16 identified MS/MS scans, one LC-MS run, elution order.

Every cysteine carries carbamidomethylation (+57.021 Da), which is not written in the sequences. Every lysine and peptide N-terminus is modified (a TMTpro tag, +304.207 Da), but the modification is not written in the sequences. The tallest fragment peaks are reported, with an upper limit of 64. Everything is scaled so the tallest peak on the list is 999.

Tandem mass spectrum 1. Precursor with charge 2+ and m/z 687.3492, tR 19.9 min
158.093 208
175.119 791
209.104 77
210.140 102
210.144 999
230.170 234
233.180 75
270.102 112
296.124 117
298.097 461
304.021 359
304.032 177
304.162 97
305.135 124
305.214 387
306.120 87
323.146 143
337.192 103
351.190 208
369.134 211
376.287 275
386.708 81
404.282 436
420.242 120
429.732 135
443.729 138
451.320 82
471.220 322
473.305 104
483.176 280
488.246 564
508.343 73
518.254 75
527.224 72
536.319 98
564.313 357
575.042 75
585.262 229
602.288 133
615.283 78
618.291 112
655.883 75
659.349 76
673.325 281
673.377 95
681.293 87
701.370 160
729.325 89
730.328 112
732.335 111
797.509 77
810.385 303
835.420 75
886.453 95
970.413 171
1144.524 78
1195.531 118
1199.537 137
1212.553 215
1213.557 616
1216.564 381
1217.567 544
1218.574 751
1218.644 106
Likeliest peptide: VCHANPSER 0.99
Peaks accounted for: 158.093 (y1-NH3); 175.119 (y1); 304.162 (y2); 305.214 (tag ion); 323.146 (HAN internal); 369.134 (CHA internal); 376.287 (a1); 386.708 (b4^2+); 404.282 (b1); 443.729 (b5^2+); 471.220 (y4-NH3); 483.176 (CHAN internal); 488.246 (y4); 536.319 (a2); 564.313 (b2); 585.262 (y5-NH3); 602.288 (y5); 673.325 (y6); 673.377 (a3); 701.370 (b3); 810.385 (y7); 886.453 (b5); 970.413 (y8)

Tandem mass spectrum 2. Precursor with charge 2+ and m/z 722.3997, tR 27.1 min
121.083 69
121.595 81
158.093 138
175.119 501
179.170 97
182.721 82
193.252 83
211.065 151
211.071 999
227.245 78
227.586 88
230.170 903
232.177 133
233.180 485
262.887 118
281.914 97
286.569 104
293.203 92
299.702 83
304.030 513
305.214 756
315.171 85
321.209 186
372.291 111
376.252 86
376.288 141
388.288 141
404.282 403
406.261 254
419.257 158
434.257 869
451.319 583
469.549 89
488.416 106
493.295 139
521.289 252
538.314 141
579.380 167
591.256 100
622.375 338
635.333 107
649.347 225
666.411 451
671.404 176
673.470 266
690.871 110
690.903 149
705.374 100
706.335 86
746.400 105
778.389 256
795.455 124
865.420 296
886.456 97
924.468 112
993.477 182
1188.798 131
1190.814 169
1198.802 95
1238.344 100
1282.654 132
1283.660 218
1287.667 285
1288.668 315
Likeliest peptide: ESQESQK 0.99
Peaks accounted for: 305.214 (tag ion); 406.261 (a1); 434.257 (b1); 451.319 (y1); 493.295 (a2); 521.289 (b2); 579.380 (y2); 649.347 (b3); 666.411 (y3); 778.389 (b4); 795.455 (y4); 865.420 (b5); 993.477 (b6)

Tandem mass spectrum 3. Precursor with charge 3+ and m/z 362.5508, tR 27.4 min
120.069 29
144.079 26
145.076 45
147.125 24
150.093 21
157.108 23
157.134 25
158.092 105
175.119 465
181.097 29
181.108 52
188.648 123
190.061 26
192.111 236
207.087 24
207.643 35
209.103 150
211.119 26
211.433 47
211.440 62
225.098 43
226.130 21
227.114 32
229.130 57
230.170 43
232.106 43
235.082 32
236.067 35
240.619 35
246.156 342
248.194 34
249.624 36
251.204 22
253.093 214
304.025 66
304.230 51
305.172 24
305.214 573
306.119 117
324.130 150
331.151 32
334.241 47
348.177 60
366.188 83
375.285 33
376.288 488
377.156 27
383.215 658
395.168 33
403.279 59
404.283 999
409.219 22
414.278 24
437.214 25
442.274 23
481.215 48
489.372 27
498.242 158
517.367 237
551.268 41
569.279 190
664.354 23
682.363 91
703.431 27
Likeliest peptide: VLADHAR 0.99
Peaks accounted for: 157.108 (y1-H2O); 158.092 (y1-NH3); 175.119 (y1); 181.108 (HA-CO internal); 192.111 (y3^2+); 209.103 (HA internal); 225.098 (DH-CO internal); 229.130 (y2-NH3); 240.619 (y4-H2O^2+); 246.156 (y2); 249.624 (y4^2+); 253.093 (DH internal); 305.214 (tag ion); 324.130 (ADH internal); 366.188 (y3-NH3); 376.288 (a1); 383.215 (y3); 395.168 (ADHA internal); 404.283 (b1); 437.214 (LADH internal); 481.215 (y4-NH3); 489.372 (a2); 498.242 (y4); 517.367 (b2); 551.268 (y5-H2O); 569.279 (y5); 664.354 (y6-H2O); 682.363 (y6); 703.431 (b4)

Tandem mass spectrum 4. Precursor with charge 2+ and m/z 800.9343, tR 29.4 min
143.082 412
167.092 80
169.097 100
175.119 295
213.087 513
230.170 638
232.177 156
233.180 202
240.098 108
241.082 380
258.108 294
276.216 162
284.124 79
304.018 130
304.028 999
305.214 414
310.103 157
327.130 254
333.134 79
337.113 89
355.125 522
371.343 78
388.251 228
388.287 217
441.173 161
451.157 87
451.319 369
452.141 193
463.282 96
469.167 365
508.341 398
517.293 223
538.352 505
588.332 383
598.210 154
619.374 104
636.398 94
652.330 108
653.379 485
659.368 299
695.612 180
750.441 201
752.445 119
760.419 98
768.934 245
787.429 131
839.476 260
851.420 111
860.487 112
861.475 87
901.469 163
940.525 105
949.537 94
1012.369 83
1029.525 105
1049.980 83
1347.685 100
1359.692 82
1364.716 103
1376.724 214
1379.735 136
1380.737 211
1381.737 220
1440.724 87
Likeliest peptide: M(ox)EAAQNQGK 0.90
Peaks accounted for: 305.214 (tag ion); 451.319 (y1); 508.341 (y2); 517.293 (b2-CH4SO); 588.332 (b3-CH4SO); 619.374 (y3-NH3); 636.398 (y3); 652.330 (b3); 659.368 (b4-CH4SO); 750.441 (y4); 768.934 (precursor-CH4SO^2+); 787.429 (b5-CH4SO); 851.420 (b5); 861.475 (y5-NH3); 901.469 (b6-CH4SO); 949.537 (y6); 1029.525 (b7-CH4SO)

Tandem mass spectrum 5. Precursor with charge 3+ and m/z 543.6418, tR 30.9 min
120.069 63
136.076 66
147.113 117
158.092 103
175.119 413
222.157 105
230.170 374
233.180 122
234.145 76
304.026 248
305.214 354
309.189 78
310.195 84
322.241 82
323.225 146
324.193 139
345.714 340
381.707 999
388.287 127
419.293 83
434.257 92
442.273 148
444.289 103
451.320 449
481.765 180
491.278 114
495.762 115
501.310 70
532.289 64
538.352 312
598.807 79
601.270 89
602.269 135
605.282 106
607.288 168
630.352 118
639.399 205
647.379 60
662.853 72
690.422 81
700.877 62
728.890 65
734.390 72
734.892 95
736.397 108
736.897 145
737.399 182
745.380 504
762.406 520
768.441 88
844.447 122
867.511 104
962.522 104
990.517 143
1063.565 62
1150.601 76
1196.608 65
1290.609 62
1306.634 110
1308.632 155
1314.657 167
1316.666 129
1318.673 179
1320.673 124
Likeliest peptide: RGEDVETSK 0.99
Peaks accounted for: 305.214 (tag ion); 324.193 (b3^2+); 381.707 (b4^2+); 434.257 (y5^2+); 451.320 (y1); 495.762 (b6^2+); 501.310 (b2-NH3); 538.352 (y2); 630.352 (b3-NH3); 639.399 (y3); 647.379 (b3); 745.380 (b4-NH3); 762.406 (b4); 768.441 (y4); 844.447 (b5-NH3); 867.511 (y5); 962.522 (a6); 990.517 (b6); 1150.601 (y8-H2O)

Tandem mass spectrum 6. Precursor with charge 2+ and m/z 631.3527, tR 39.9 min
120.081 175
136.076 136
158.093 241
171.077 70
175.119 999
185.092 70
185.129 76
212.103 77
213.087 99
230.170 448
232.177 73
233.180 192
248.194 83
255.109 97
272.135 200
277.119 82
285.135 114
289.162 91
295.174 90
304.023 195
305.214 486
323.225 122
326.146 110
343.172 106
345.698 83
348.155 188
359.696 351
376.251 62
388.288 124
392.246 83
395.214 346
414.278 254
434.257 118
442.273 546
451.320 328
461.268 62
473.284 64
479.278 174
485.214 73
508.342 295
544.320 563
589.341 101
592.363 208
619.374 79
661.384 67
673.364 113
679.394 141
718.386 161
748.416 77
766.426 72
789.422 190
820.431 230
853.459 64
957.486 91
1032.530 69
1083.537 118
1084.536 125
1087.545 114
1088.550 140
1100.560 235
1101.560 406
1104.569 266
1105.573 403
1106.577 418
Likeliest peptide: HFEALANR 0.99
Peaks accounted for: 120.081 (F immonium); 158.093 (y1-NH3); 175.119 (y1); 272.135 (y2-NH3); 289.162 (y2); 305.214 (tag ion); 343.172 (y3-NH3); 348.155 (FEA internal); 395.214 (b4^2+); 414.278 (a1); 442.273 (b1); 473.284 (y4); 544.320 (y5); 589.341 (b2); 673.364 (y6); 718.386 (b3); 789.422 (b4); 820.431 (y7)
Likely co-fragmented peptide: SSLSSSETSSQGK/3 at m/z 631.67, with 451.320 (y1); 479.278 (b2); 508.342 (y2); 592.363 (b3); 679.394 (b4); 766.426 (b5); 853.459 (b6)

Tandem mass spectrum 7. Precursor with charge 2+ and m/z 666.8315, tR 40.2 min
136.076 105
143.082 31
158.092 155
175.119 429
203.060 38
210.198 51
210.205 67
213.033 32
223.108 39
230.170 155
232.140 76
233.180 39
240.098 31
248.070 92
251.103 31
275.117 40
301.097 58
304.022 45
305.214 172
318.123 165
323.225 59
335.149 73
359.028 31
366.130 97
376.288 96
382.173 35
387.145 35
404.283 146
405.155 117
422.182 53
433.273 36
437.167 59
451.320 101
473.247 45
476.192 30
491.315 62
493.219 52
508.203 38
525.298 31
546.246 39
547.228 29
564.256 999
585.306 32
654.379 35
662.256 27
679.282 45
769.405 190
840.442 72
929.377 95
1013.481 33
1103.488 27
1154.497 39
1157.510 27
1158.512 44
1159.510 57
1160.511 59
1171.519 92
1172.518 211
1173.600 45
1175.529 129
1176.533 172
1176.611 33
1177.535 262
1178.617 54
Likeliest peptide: VSYDAASCR 0.99
Peaks accounted for: 136.076 (Y immonium); 143.082 (AA internal); 158.092 (y1-NH3); 175.119 (y1); 223.108 (SY-CO internal); 248.070 (SC internal); 251.103 (SY internal); 305.214 (tag ion); 318.123 (y2-NH3); 335.149 (y2); 366.130 (SYD internal); 376.288 (a1); 404.283 (b1); 405.155 (y3-NH3); 422.182 (y3); 437.167 (SYDA internal); 476.192 (y4-NH3); 491.315 (b2); 493.219 (y4); 546.246 (y5-H2O); 547.228 (y5-NH3); 564.256 (y5); 654.379 (b3); 662.256 (y6-NH3); 679.282 (y6); 769.405 (b4); 840.442 (b5); 929.377 (y8)

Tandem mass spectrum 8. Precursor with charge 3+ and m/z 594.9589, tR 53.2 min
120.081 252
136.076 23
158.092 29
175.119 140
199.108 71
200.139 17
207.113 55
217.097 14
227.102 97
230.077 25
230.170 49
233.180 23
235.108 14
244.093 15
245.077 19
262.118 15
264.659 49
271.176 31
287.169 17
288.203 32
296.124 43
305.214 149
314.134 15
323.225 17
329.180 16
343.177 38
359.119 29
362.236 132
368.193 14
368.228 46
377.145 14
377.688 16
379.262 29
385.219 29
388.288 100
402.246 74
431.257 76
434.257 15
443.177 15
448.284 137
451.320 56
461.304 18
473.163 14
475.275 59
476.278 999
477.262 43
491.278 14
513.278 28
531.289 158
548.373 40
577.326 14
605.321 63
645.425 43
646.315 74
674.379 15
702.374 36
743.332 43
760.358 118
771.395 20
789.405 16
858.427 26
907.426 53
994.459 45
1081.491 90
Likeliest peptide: GNPESSFNDENLR 0.99
Peaks accounted for: 120.081 (F immonium); 158.092 (y1-NH3); 175.119 (y1); 199.108 (PE-CO internal); 207.113 (SF-CO internal); 217.097 (SF-H2O internal); 227.102 (PE internal); 230.077 (ND internal); 235.108 (SF internal); 244.093 (EN internal); 245.077 (DE internal); 262.118 (FN internal); 271.176 (y2-NH3); 288.203 (y2); 296.124 (PES-H2O internal); 305.214 (tag ion); 314.134 (PES internal); 359.119 (NDE internal); 362.236 (b1); 377.145 (FND internal); 385.219 (y3-NH3); 402.246 (y3); 448.284 (a2); 473.163 (NDEN internal); 476.278 (b2); 513.278 (y4-H2O); 531.289 (y4); 646.315 (y5); 674.379 (a4); 702.374 (b4); 743.332 (y6-NH3); 760.358 (y6); 771.395 (b5-H2O); 789.405 (b5); 858.427 (b6-H2O); 907.426 (y7); 994.459 (y8); 1081.491 (y9)

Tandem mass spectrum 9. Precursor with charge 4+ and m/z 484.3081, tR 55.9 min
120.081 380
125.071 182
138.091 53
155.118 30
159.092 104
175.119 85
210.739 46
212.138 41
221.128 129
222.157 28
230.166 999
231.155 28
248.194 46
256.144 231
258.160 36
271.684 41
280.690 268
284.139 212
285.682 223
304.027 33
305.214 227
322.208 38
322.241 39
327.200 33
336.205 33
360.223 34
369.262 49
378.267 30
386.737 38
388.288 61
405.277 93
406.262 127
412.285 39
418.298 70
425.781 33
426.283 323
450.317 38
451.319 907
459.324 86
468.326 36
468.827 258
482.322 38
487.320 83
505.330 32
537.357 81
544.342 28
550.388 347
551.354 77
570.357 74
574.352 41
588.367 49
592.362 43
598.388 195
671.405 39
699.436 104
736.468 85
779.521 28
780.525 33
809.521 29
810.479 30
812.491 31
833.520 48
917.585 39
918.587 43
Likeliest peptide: KNIHPWVK 0.99
Peaks accounted for: 159.092 (W immonium); 305.214 (tag ion); 360.223 (y3-NH3^2+); 369.262 (b1^2+); 426.283 (b2^2+); 451.319 (y1); 550.388 (y2); 551.354 (b4^2+); 736.468 (y3); 833.520 (y4)

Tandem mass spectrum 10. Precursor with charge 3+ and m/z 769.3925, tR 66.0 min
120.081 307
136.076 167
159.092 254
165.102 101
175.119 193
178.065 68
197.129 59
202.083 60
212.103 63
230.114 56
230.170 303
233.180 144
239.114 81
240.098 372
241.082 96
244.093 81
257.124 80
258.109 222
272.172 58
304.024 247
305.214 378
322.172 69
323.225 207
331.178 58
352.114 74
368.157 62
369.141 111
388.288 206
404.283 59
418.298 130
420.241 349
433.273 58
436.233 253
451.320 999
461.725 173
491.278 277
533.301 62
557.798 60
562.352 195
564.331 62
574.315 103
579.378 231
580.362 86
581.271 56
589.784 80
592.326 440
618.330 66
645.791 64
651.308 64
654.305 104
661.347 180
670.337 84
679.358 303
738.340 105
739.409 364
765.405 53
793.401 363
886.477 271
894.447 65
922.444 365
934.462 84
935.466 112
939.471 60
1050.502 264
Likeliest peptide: DATSNEQQELFCQK 0.99
Peaks accounted for: 120.081 (F immonium); 202.083 (SN internal); 230.114 (EQ-CO internal); 240.098 (EQ-H2O internal); 244.093 (NE internal); 257.124 (QQ internal); 258.109 (EQ internal); 305.214 (tag ion); 420.241 (b1); 451.320 (y1); 491.278 (b2); 562.352 (y2-NH3); 564.331 (a3); 574.315 (b3-H2O); 579.378 (y2); 592.326 (b3); 661.347 (b4-H2O); 679.358 (b4); 739.409 (y3); 765.405 (a5); 793.401 (b5); 886.477 (y4); 894.447 (a6); 922.444 (b6); 1050.502 (b7)

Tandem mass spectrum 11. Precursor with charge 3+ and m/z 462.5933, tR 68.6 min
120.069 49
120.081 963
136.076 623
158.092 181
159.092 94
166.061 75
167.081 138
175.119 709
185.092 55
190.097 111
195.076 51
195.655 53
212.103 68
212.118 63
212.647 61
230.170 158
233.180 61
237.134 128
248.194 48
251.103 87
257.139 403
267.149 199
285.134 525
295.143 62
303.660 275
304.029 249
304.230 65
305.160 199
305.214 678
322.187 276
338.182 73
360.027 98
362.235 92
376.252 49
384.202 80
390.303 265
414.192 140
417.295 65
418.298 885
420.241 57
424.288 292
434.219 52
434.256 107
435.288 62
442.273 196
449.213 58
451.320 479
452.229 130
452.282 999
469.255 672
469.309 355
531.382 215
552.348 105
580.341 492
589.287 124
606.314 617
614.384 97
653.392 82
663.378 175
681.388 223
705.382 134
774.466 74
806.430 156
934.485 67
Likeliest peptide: FQTVHFFR 0.99
Peaks accounted for: 120.081 (F immonium); 158.092 (y1-NH3); 175.119 (y1); 237.134 (VH internal); 257.139 (HF-CO internal); 267.149 (FF-CO internal); 285.134 (HF internal); 295.143 (FF internal); 303.660 (y4^2+); 305.160 (y2-NH3); 305.214 (tag ion); 322.187 (y2); 338.182 (TVH internal); 384.202 (VHF internal); 424.288 (a1); 452.229 (y3-NH3); 452.282 (b1); 469.255 (y3); 552.348 (a2); 580.341 (b2); 589.287 (y4-NH3); 606.314 (y4); 653.392 (a3); 663.378 (b3-H2O); 681.388 (b3); 705.382 (y5); 806.430 (y6); 934.485 (y7)

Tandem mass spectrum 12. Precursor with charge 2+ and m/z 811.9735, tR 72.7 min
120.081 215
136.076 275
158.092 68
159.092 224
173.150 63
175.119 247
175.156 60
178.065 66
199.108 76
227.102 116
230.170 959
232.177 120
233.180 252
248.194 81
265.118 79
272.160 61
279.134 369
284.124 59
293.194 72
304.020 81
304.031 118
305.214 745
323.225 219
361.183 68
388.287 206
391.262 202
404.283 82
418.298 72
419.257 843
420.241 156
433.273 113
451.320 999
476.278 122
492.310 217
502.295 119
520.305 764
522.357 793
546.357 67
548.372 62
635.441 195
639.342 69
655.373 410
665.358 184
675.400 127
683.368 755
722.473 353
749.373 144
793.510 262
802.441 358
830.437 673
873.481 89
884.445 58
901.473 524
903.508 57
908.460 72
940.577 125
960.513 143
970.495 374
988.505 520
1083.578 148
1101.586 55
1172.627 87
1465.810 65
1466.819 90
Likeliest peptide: NTYFASIAK 0.99
Peaks accounted for: 120.081 (F immonium); 136.076 (Y immonium); 265.118 (TY internal); 272.160 (ASI internal); 305.214 (tag ion); 391.262 (a1); 419.257 (b1); 451.320 (y1); 492.310 (a2); 502.295 (b2-H2O); 520.305 (b2); 522.357 (y2); 635.441 (y3); 655.373 (a3); 665.358 (b3-H2O); 683.368 (b3); 722.473 (y4); 793.510 (y5); 802.441 (a4); 830.437 (b4); 873.481 (a5); 884.445 (b5-NH3); 901.473 (b5); 940.577 (y6); 960.513 (a6); 970.495 (b6-H2O); 988.505 (b6); 1083.578 (b7-H2O); 1101.586 (b7); 1172.627 (b8)

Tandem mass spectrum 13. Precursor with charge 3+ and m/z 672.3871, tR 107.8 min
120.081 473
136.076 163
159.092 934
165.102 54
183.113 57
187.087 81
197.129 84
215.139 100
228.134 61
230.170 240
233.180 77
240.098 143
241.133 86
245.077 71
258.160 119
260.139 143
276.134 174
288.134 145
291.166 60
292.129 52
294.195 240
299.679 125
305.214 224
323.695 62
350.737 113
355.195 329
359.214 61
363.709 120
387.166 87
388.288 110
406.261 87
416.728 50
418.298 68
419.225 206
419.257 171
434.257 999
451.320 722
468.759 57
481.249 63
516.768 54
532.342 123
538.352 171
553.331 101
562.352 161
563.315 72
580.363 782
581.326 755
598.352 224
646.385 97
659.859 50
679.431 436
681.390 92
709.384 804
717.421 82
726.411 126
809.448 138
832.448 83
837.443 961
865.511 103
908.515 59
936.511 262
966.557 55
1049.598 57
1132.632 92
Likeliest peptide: EFQQVLTWVEK 0.99
Peaks accounted for: 120.081 (F immonium); 159.092 (W immonium); 197.129 (LT-H2O internal); 215.139 (LT internal); 228.134 (QV internal); 260.139 (TW-CO internal); 276.134 (FQ internal); 288.134 (TW internal); 305.214 (tag ion); 406.261 (a1); 434.257 (b1); 451.320 (y1); 553.331 (a2); 562.352 (y2-H2O); 563.315 (b2-H2O); 580.363 (y2); 581.326 (b2); 679.431 (y3); 681.390 (a3); 709.384 (b3); 809.448 (a4); 837.443 (b4); 865.511 (y4); 908.515 (a5); 936.511 (b5); 966.557 (y5); 1049.598 (b6); 1132.632 (b7-H2O)

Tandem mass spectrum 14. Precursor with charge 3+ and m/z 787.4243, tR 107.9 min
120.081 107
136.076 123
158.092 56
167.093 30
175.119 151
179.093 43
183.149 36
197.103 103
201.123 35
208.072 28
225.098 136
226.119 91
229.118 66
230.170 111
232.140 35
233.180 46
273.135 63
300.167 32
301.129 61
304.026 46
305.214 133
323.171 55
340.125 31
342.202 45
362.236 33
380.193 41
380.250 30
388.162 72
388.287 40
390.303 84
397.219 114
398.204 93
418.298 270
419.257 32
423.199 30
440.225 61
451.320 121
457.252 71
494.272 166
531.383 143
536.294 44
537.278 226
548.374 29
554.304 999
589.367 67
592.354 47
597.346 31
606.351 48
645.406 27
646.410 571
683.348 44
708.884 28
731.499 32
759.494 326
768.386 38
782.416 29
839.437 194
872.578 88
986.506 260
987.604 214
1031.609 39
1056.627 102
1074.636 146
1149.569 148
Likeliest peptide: LIDLLDSHYFGVEPPQGR 0.99
Peaks accounted for: 120.081 (F immonium); 136.076 (Y immonium); 158.092 (y1-NH3); 175.119 (y1); 197.103 (SH-CO internal); 201.123 (ID-CO internal); 225.098 (SH internal); 226.119 (PQ internal); 229.118 (ID internal); 232.140 (y2); 273.135 (HY-CO internal); 301.129 (HY internal); 305.214 (tag ion); 323.171 (PPQ internal); 340.125 (DSH internal); 342.202 (IDL internal); 380.193 (PPQG internal); 388.162 (SHY internal); 390.303 (a1); 418.298 (b1); 440.225 (y4-NH3); 457.252 (y4); 531.383 (b2); 537.278 (y5-NH3); 554.304 (y5); 597.346 (b8-H2O^2+); 606.351 (b8^2+); 646.410 (b3); 683.348 (y6); 731.499 (a4); 759.494 (b4); 782.416 (y7); 839.437 (y8); 872.578 (b5); 986.506 (y9); 987.604 (b6); 1056.627 (b7-H2O); 1074.636 (b7); 1149.569 (y10)

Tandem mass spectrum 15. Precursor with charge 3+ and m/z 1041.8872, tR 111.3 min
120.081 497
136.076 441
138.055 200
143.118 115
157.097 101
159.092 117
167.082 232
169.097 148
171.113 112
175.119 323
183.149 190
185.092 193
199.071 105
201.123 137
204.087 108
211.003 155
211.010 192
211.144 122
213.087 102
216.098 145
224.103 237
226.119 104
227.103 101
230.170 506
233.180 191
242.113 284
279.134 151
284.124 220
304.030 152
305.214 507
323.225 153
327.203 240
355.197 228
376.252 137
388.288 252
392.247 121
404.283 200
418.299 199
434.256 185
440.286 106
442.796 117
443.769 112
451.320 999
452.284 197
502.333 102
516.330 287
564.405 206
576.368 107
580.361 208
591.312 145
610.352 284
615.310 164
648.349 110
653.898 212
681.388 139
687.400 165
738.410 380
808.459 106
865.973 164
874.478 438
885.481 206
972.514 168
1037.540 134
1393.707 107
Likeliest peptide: FKFPMNLEDINEYPSPIGFTR 0.90
Peaks accounted for: 120.081 (F immonium); 136.076 (Y immonium); 175.119 (y1); 305.214 (tag ion); 355.197 (SPIG internal); 442.796 (b2^2+); 452.284 (b1); 516.330 (b3^2+); 687.400 (b6^2+); 808.459 (b8^2+); 865.973 (b9^2+); 874.478 (y8); 1037.540 (y9); 1393.707 (y12)

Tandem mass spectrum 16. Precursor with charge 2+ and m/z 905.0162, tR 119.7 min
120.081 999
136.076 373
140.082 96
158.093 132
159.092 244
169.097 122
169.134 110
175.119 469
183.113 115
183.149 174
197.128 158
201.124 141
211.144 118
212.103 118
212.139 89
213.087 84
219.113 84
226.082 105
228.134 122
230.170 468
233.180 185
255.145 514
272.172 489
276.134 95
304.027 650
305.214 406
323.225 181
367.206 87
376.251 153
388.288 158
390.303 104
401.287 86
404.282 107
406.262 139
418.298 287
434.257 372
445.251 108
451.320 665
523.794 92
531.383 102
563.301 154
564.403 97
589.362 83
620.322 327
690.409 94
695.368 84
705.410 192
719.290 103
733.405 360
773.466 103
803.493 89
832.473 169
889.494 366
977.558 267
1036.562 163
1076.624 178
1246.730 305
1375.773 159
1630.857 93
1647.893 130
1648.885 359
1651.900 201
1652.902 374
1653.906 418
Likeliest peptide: EEGIVGFFAGLIPR 0.99
Peaks accounted for: 120.081 (F immonium); 158.093 (y1-NH3); 175.119 (y1); 255.145 (y2-NH3); 272.172 (y2); 276.134 (FAG internal); 305.214 (tag ion); 406.262 (a1); 434.257 (b1); 563.301 (b2); 620.322 (b3); 705.410 (a4); 733.405 (b4); 773.466 (y7); 832.473 (b5); 889.494 (b6); 977.558 (y9); 1036.562 (b7); 1076.624 (y10); 1246.730 (y12); 1375.773 (y13)

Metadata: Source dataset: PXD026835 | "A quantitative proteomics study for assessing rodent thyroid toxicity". Material from Rattus norvegicus was analysed. Sample conditions: strain: Wistar (RjHan:WI), male; material: liver; fraction: 2. The protein sample was treated with trypsin for digestion. Fragmentation was carried out by HCD, with Q Exactive HF as the instrument.